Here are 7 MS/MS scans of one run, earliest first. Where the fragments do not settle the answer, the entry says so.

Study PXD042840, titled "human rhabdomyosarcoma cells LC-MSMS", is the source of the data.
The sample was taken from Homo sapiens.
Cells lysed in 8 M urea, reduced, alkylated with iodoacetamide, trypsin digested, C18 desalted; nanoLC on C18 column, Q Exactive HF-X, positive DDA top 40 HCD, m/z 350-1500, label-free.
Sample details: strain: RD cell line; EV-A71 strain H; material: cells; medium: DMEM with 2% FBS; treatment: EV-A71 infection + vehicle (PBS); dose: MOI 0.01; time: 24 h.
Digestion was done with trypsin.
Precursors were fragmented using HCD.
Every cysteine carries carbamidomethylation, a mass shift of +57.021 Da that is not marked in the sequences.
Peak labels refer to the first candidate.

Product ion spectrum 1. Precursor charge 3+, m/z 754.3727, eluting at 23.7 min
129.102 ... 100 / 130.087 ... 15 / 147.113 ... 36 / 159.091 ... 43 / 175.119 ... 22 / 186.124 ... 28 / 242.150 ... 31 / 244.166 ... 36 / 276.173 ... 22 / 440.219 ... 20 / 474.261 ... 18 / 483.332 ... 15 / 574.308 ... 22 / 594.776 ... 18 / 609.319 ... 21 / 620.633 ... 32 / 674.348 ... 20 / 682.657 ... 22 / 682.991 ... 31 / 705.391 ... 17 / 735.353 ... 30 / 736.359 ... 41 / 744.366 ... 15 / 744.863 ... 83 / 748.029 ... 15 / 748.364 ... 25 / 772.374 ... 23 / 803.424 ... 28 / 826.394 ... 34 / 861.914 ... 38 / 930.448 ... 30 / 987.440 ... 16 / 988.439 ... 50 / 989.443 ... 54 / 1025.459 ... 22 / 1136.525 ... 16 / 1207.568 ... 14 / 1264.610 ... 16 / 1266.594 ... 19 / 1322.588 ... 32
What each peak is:
m/z 147.113: y1
m/z 705.391: y6
m/z 474.261: y8^2+
m/z 574.308: y10^2+
m/z 744.863: y13^2+
m/z 826.394: y14^2+
m/z 861.914: y15^2+
m/z 930.448: y16^2+
m/z 620.633: y16^3+
m/z 682.657: y17^3+
m/z 609.319: b5
m/z 772.374: b6
m/z 129.102: y1-H2O
m/z 130.087: y1-NH3
m/z 736.359: y13-NH3^2+
m/z 748.029: precursor-H2O^3+
m/z 748.364: precursor-NH3^3+
m/z 159.091: immonium W
m/z 682.991: y17^3+ iso1
Rank 1: LTWHAYPEDAENKEKETAK via the M+1 peak (confidence 0.90)

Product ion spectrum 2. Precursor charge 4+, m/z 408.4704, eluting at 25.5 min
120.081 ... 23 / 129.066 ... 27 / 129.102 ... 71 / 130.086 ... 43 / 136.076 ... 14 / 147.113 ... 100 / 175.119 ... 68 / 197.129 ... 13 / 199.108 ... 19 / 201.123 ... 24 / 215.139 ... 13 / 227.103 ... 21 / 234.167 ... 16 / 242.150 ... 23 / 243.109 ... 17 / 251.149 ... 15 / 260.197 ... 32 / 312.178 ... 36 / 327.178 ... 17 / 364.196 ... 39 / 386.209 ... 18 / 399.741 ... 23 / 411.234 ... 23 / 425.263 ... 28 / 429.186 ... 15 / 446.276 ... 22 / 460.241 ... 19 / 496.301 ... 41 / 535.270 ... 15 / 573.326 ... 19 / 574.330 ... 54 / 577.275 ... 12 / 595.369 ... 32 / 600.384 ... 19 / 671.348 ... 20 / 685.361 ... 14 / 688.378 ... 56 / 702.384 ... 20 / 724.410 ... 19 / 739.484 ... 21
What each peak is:
m/z 175.119: y1
m/z 312.178: y2
m/z 425.263: y3
m/z 496.301: y4
m/z 595.369: y5
m/z 724.410: y6
m/z 411.234: y7^2+
m/z 688.378: y12^2+
Rank 1: DT(-18.01)GKTPVEPEVAIHR (confidence 0.30) / DTGKT(-18.01)PVEPEVAIHR (confidence 0.30) / D(-18.01)TGKTPVEPEVAIHR (confidence 0.15) / DTGKTPVE(-18.01)PEVAIHR (confidence 0.15)
The doubt is over which residue is modified.

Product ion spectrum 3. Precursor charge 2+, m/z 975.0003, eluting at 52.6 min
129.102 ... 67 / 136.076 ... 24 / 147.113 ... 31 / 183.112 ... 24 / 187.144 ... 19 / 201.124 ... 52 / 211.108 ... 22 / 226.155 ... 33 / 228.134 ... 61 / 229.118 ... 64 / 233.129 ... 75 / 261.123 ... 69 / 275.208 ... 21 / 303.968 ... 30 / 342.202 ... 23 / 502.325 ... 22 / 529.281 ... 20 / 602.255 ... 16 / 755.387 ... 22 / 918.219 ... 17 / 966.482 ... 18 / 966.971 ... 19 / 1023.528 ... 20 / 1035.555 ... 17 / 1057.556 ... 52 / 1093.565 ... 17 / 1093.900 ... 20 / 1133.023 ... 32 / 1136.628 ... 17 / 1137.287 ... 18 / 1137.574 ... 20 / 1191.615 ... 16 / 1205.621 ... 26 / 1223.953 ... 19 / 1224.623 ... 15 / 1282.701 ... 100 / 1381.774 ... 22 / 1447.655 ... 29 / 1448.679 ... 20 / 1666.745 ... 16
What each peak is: nothing assigned
Rank 1: none found

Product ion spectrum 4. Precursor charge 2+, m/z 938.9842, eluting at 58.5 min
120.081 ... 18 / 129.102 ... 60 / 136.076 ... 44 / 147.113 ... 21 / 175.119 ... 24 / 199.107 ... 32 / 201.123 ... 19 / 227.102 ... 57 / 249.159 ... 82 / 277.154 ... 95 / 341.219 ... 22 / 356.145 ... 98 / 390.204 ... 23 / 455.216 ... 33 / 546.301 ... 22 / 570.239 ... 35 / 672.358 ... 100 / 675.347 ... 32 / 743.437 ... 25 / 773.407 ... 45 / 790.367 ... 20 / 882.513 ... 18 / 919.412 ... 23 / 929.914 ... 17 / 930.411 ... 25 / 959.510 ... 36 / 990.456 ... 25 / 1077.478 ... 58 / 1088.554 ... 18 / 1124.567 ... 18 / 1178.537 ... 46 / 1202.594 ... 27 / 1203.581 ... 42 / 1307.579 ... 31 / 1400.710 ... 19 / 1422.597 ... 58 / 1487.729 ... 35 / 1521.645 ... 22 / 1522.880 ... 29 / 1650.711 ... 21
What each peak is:
m/z 147.113: y1
m/z 672.358: y6
m/z 773.407: y7
m/z 959.510: y9
m/z 1088.554: y10
m/z 1203.581: y11
m/z 1487.729: y14
m/z 277.154: b2
m/z 129.102: y1-H2O
m/z 249.159: a2
m/z 136.076: immonium Y
Rank 1: LYIGNLN(+0.98)ESVTPADLEK (confidence 0.60) / LYIGN(+0.98)LNESVTPADLEK (confidence 0.40)
The doubt is over which residue is modified.

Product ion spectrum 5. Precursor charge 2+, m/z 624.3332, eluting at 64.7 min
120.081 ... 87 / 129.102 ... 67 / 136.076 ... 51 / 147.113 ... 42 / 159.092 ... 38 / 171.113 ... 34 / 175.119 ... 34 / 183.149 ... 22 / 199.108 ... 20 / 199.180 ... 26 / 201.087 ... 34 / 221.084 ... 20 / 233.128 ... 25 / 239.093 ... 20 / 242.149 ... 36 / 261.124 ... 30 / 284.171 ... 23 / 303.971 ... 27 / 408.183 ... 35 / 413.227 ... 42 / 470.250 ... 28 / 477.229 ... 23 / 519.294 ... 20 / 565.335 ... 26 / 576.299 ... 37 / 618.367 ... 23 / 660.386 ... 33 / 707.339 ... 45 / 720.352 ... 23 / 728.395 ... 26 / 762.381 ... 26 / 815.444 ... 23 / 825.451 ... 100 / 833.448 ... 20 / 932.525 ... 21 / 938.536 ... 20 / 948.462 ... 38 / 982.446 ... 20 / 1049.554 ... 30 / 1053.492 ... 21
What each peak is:
m/z 147.113: y1
m/z 284.171: y2
m/z 470.250: y3
m/z 1049.554: y8
m/z 199.108: b2
m/z 129.102: y1-H2O
m/z 171.113: a2
m/z 120.081: immonium F
m/z 136.076: immonium Y
m/z 159.092: immonium W
Rank 1: PTGYLFVWHK (confidence 0.55) / something unlisted (confidence 0.45)

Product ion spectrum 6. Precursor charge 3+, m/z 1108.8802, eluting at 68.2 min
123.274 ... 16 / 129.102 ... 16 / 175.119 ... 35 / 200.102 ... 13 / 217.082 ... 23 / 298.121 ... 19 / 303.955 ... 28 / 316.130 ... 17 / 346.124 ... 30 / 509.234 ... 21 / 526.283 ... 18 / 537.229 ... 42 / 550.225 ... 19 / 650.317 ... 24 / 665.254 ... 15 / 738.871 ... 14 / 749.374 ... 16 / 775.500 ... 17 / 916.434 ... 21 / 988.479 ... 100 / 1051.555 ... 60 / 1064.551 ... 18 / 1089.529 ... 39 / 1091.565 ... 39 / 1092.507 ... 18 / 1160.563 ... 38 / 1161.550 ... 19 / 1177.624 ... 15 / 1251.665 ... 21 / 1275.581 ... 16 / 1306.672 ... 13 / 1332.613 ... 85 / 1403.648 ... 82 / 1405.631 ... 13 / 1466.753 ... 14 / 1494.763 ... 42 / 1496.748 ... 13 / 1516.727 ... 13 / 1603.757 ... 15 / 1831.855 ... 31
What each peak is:
m/z 175.119: y1
m/z 1051.555: y9
m/z 526.283: y9^2+
m/z 1251.665: y11
Rank 1: LGCEDSPIFICPALTGAN(+0.98)GVTVPEEGLTLHR (confidence 0.35) / something unlisted (confidence 0.65)

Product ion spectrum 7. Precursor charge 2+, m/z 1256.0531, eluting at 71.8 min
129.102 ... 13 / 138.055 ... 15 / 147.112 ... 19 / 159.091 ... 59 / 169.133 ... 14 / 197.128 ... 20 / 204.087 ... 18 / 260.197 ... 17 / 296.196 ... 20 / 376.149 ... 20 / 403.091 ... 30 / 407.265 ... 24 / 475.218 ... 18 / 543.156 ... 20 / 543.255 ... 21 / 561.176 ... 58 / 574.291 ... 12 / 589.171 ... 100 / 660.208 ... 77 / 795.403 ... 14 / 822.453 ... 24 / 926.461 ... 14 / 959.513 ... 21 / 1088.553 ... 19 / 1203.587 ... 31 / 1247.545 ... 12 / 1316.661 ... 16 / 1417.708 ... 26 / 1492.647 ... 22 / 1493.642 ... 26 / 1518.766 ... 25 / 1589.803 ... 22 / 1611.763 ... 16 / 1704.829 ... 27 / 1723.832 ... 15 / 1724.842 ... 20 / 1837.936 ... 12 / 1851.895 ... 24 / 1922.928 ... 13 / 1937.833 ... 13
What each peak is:
m/z 147.112: y1
m/z 1493.642: y12
m/z 1937.833: y16
m/z 376.149: b3
m/z 475.218: b4
m/z 574.291: b5
m/z 129.102: y1-H2O
m/z 1247.545: precursor-NH3^2+
m/z 159.091: immonium W
Rank 1: DYPVVSIEDPFDQDDWGAWQ(+0.98)K (confidence 0.40) / DYPVVSIEDPFDQ(+0.98)DDWGAWQK (confidence 0.25) / something unlisted (confidence 0.35)
The doubt is over which residue is modified.